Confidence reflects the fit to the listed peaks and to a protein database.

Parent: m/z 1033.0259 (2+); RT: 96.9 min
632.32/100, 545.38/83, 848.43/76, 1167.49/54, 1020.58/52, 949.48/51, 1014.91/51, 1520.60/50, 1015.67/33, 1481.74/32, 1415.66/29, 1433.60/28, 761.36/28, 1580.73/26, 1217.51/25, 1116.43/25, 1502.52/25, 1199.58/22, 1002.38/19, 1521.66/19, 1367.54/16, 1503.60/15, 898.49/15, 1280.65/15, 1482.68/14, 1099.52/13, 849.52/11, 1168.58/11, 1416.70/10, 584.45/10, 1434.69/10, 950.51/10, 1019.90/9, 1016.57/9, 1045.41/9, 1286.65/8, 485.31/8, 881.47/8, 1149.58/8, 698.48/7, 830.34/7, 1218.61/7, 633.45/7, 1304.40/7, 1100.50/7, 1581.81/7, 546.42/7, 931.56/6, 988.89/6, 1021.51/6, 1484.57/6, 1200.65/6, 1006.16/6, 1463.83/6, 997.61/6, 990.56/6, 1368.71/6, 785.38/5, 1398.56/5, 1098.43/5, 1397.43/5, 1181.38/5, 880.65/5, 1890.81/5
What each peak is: {"545.38": "y4+", "632.32": "y5+ +S", "761.36": "y6+ +E", "848.43": "y7+ +S", "949.48": "y8+ +T", "1020.58": "y9+ +A", "1167.49": "y10+ +F", "1280.65": "y11+ +L", "1367.54": "y12+ +S", "1481.74": "y13+ +N", "1580.73": "y14+ +V", "485.31": "b5+", "698.48": "b7+ +VN", "785.38": "b8+ +S", "898.49": "b9+ +L", "1045.41": "b10+ +F", "1217.51": "b12+ +AT", "1433.60": "b14+ +SE", "1520.60": "b15+ +S", "1890.81": "b18+ +PLC(cam)", "830.34": "y7-H2O+", "1002.38": "y9-H2O+", "1149.58": "y10-H2O+", "1463.83": "y13-H2O+", "881.47": "b9-NH3+", "1099.52": "b11-NH3+", "1199.58": "b12-H2O+", "1286.65": "b13-H2O+", "1415.66": "b14-H2O+", "584.45": "b6+ or y10++", "546.42": "y4+ isotope", "633.45": "y5+ isotope", "849.52": "y7+ isotope", "950.51": "y8+ isotope", "1021.51": "y9+ isotope", "1100.50": "b11-NH3+ isotope", "1168.58": "y10+ isotope", "1218.61": "b12+ isotope", "1368.71": "y12+ isotope", "1434.69": "b14+ isotope", "1482.68": "y13+ isotope", "1521.66": "b15+ isotope", "1581.81": "y14+ isotope"}
Best match: VSQAVVNSLFATSESPLC(cam)R (almost certain)
Chemical formula: C88H145N25O30S
Matched intensity: 79%
Bonds covered: 12 of 18
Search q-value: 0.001
Source protein: General negative regulator of transcription subunit 1 (CDC39, P25655)
Position in protein: 1420-1438
Species: Saccharomyces cerevisiae

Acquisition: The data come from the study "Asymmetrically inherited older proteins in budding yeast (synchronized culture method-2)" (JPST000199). Organism: Saccharomyces cerevisiae. Recorded for this sample: run type: fraction series; material: mother cells; time: one synchronized cell cycle from virgin G1 cells; fraction: 12. Proteins were proteolysed with trypsin. The peptides were measured on LTQ Orbitrap. Fragment masses are of low resolution, good to about 0.5 m/z.